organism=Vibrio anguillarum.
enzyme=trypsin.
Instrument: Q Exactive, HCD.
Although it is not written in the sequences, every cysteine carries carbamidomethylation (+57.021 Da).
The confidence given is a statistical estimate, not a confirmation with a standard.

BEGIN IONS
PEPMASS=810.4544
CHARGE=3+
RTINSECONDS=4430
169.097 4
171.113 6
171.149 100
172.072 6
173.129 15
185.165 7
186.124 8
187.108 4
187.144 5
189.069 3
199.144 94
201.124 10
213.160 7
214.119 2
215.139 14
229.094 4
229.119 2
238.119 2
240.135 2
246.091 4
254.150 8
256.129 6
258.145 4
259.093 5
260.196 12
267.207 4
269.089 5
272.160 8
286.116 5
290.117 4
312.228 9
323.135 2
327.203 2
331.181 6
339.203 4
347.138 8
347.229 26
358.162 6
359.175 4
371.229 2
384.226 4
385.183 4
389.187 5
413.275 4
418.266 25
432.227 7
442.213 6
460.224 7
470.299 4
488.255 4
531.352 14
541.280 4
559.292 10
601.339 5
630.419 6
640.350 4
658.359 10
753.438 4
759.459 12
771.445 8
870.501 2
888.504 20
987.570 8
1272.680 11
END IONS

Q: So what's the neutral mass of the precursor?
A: 2428.341 Da, obtained as 3 × (m/z − 1.00728).

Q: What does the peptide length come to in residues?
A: Its length is 24 residues.

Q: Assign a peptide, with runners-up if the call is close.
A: VVITGMGIVSSIGNNVEEVLASLK
Assignment confidence: almost certain, 99%

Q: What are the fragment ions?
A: int. VS-H2O 169.10 | int. GI 171.11 | a2 171.15 | int. GN 172.07 | int. VI-CO 185.17 | int. NV-CO 186.12 | int. VS 187.11 | int. IT-CO 187.14 | int. GM 189.07 | b2 199.14 | y4-NH3 2+ 201.12 | int. VI 213.16 | int. NV 214.12 | int. IT 215.14 | int. NN 229.09 | int. VE 229.12 | int. SIG-H2O 240.14 | int. GMG 246.09 | int. ITG-H2O 254.15 | int. SIG 258.15 | int. EE 259.09 | y2 260.20 | int. ITG 272.16 | int. GNN 286.12 | int. TGM 290.12 | b3 312.23 | int. TGMG 347.14 | y3 347.23 | int. VEE 358.16 | int. GMGI 359.18 | y7-H2O 2+ 371.23 | int. GNNV 385.18 | b4 413.28 | y4 418.27 | b5 470.30 | y5 531.35 | b6 601.34 | y6 630.42 | b7-H2O 640.35 | b7 658.36 | b8-H2O 753.44 | y7 759.46 | b8 771.45 | y8 888.50 | y9 987.57 | y12 1272.68

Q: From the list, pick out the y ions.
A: y2, y3, y4, y5, y6, y7, y8, y9 and y12.

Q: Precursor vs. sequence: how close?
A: Compared with the calculated m/z (810.4488), the error amounts to +6.9 ppm.

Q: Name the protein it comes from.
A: 3-oxoacyl-[acyl-carrier-protein] synthase 1 (EAY46_04465, A0ABR9Z1I9), residues 4 to 27 (other genes whose proteins hold it: 1).